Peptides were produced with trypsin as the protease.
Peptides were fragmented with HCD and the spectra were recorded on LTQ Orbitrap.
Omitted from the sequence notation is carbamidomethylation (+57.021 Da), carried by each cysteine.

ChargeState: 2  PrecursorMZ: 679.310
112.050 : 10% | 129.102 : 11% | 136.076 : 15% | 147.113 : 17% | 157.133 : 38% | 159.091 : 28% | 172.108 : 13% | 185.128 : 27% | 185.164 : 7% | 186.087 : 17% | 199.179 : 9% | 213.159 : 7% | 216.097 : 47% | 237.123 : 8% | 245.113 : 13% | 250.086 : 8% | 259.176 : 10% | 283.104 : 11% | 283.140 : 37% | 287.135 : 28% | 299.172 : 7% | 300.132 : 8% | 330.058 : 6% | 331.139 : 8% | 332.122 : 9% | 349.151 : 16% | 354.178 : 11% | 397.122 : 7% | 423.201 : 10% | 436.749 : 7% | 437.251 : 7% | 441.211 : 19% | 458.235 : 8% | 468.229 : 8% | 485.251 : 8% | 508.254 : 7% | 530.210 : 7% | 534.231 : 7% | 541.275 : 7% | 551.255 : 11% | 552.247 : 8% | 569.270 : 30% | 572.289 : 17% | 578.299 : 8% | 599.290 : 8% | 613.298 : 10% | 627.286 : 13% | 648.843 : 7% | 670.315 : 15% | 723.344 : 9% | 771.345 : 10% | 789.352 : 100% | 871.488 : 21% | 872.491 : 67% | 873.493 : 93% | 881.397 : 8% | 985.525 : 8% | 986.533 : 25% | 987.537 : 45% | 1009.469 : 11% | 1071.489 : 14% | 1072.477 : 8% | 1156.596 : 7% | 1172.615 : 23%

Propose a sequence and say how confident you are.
{"SQAPGQPGASQWGS": "99%"}

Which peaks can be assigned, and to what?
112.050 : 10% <none> | 129.102 : 11% <none> | 136.076 : 15% <none> | 147.113 : 17% <none> | 157.133 : 38% <none> | 159.091 : 28% <immonium W> | 172.108 : 13% <none> | 185.128 : 27% <none> | 185.164 : 7% <none> | 186.087 : 17% <none> | 199.179 : 9% <none> | 213.159 : 7% <none> | 216.097 : 47% <b_2> | 237.123 : 8% <none> | 245.113 : 13% <none> | 250.086 : 8% <none> | 259.176 : 10% <none> | 283.104 : 11% <none> | 283.140 : 37% <internal-PGQ> | 287.135 : 28% <b_3> | 299.172 : 7% <none> | 300.132 : 8% <none> | 330.058 : 6% <none> | 331.139 : 8% <y_3-H2O> | 332.122 : 9% <none> | 349.151 : 16% <y_3> | 354.178 : 11% <internal-QAPG> | 397.122 : 7% <none> | 423.201 : 10% <b_5-H2O> | 436.749 : 7% <none> | 437.251 : 7% <none> | 441.211 : 19% <b_5> | 458.235 : 8% <none> | 468.229 : 8% <none> | 485.251 : 8% <none> | 508.254 : 7% <internal-PGQPGA> | 530.210 : 7% <none> | 534.231 : 7% <none> | 541.275 : 7% <a_6> | 551.255 : 11% <b_6-H2O> | 552.247 : 8% <b_6-NH3> | 569.270 : 30% <b_6> | 572.289 : 17% <none> | 578.299 : 8% <none> | 599.290 : 8% <none> | 613.298 : 10% <none> | 627.286 : 13% <internal-PGASQW> | 648.843 : 7% <none> | 670.315 : 15% <precursor-H2O++> | 723.344 : 9% <b_8> | 771.345 : 10% <y_8-H2O> | 789.352 : 100% <y_8> | 871.488 : 21% <none> | 872.491 : 67% <none> | 873.493 : 93% <none> | 881.397 : 8% <b_10> | 985.525 : 8% <none> | 986.533 : 25% <none> | 987.537 : 45% <none> | 1009.469 : 11% <b_11> | 1071.489 : 14% <y_11> | 1072.477 : 8% <none> | 1156.596 : 7% <none> | 1172.615 : 23% <none>

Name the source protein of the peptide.
DAZ-associated protein 1 (DAZAP1, Q96EP5), residues 195 to 208.

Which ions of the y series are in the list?
y3, y8 and y11.

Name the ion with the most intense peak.
m/z 789.352 = y_8; the last 8 residues (PGASQWGS), charge 1+.